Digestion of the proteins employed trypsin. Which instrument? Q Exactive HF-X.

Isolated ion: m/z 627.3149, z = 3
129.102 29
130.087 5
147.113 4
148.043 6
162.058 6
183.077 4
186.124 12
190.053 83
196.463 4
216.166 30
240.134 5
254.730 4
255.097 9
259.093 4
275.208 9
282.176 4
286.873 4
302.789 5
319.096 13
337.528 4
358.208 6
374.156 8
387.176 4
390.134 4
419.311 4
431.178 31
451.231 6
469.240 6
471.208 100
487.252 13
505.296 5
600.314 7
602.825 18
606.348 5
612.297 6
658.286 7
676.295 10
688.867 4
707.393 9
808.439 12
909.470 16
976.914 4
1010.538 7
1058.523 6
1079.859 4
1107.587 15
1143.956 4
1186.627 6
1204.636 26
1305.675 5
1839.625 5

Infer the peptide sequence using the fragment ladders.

The neutral mass is 1878.923 Da for the 3+ precursor at m/z 627.3149.

The y series is read from the C-terminus and starts from water plus a proton (19.018):
y1 147.113: +128.095 = K
y2 275.208: +128.095 = K
y4 505.296: +230.088 = maybe E + T; order not shown
y5 606.348: +101.052 = T
y6 707.393: +101.045 = T
y7 808.439: +101.046 = T
y9 1010.538: +202.099 = perhaps T + T
y10 1107.587: +97.049 = P
y11 1204.636: +97.049 = P
y12 1305.675: +101.039 = T
The gap from the last y ion to the whole peptide (MH+) is 574.26, which corresponds to a gap, left open

b-ion ladder, read starting at the N-terminus, from a single proton (1.007):
b1 190.053: +189.046 = M(+15.99) with the terminal +42.01
b2 319.096: +129.043 = E
b3 390.134: +71.038 = A
b? 676.295: +286.161 = a gap, left open

b 390.134 plus y 1305.675 differs from the neutral mass plus two protons by 185.13 = maybe G + K; order not shown

These singly charged ions give only part of the sequence: (+42.01)-M(+15.99)EA<185.13>TPP<202.099>TTT<230.088>KK.

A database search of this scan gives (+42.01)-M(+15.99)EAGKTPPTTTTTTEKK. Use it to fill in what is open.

GK weighs 185.116, for the gap of 185.13.
TT weighs 202.095, for the gap of 202.099.
TE weighs 230.090, for the gap of 230.088.
Whole peptide: calculated 1878.924 Da, measured 1878.923.

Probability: 99%
Explained peaks: 129.102 is y1-H2O, 130.087 is y1-NH3, 147.113 is y1, 162.058 is a1, 186.124 is int. GK, 190.053 is b1, 255.097 is b2-CH4SO, 275.208 is y2, 319.096 is b2, 358.208 is int. AGKT, 387.176 is b7(2+), 390.134 is b3, 505.296 is y4, 602.825 is y11(2+), 606.348 is y5, 612.297 is b6-CH4SO, 658.286 is b6-H2O, 676.295 is b6, 707.393 is y6, 808.439 is y7, 1010.538 is y9, 1107.587 is y10, 1186.627 is y11-H2O, 1204.636 is y11, 1305.675 is y12